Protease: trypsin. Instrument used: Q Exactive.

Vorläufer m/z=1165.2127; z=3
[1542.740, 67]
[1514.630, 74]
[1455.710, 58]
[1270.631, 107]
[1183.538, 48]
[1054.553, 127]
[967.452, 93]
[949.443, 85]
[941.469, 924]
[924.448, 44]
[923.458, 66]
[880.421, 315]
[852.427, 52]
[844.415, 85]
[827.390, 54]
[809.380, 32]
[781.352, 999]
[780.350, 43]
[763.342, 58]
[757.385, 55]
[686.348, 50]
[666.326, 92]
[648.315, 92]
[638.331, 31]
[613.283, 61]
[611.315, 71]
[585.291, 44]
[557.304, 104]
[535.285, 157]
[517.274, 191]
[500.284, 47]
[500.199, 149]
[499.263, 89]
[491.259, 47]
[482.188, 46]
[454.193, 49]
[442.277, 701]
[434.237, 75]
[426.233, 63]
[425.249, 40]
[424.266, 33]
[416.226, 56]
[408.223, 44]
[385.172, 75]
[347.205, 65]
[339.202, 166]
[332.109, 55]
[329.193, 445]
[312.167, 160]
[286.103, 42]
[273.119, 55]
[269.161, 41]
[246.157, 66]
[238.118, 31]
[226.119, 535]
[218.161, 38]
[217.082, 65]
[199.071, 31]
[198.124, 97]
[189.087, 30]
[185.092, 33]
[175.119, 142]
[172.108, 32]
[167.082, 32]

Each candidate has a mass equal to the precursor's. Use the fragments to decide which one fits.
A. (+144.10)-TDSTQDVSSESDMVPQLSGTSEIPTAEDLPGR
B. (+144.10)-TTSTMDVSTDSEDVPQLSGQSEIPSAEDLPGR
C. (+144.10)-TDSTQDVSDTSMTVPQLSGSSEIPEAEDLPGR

B, (+144.10)-TTSTMDVSTDSEDVPQLSGQSEIPSAEDLPGR. Looking at matched b and y ions, we get 7 for A, 22 for B and 8 for C.

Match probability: 99%
Fragment matches: 167.082 (int(PS-H2O)); 175.119 (y1); 185.092 (int(PS)); 189.087 (int(TS)); 198.124 (int(PQ-CO)); 199.071 (int(TD-H2O)); 217.082 (int(TD)); 218.161 (a1); 226.119 (int(PQ)); 246.157 (b1); 273.119 (int(SGQ)); 312.167 (y3-NH3); 329.193 (y3); 332.109 (int(DSE)); 339.202 (int(PQL)); 347.205 (b2); 385.172 (int(PSAE)); 416.226 (b3-H2O); 424.266 (y4-H2O); 425.249 (y4-NH3); 426.233 (int(PQLS)); 434.237 (b3); 442.277 (y4); 500.199 (int(PSAED)); 517.274 (b4-H2O); 535.285 (b4); 557.304 (y5); 611.315 (int(PQLSGQ)); 613.283 (int(PSAEDL)); 638.331 (a5); 648.315 (b5-H2O); 666.326 (b5); 686.348 (y6); 757.385 (y7); 763.342 (b6-H2O); 781.352 (b6); 827.390 (y8-NH3); 844.415 (y8); 852.427 (a7); 880.421 (b7); 923.458 (y9-H2O); 924.448 (y9-NH3); 941.469 (y9); 949.443 (b8-H2O); 967.452 (b8); 1054.553 (y10); 1183.538 (b10); 1270.631 (y12); 1455.710 (y14); 1514.630 (b13); 1542.740 (y15)